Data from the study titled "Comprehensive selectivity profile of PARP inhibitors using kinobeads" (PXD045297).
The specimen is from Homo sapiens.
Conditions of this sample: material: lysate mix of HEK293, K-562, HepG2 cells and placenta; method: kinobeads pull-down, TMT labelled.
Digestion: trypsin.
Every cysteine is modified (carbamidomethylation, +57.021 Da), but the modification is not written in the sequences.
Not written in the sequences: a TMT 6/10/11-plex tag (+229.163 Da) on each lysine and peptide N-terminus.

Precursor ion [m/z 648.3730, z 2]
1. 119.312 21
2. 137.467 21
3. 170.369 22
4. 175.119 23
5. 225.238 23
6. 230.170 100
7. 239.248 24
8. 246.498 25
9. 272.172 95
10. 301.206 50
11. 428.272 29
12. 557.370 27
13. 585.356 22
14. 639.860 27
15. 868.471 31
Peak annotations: 175.119 = y1, 272.172 = y2, 428.272 = y3, 301.206 = b1, 585.356 = b4, 868.471 = b7, 639.860 = precursor-NH3++, 230.170 = intact tag
First choice: AVGQPADRPR
Confidence in the match: 99%
Other possibilities: -
Chemical formula: C52[13C]4H95N18[15N]O16
Mass error: +0.4 ppm
Bond coverage: 5 of 9
Protein's organism: Homo sapiens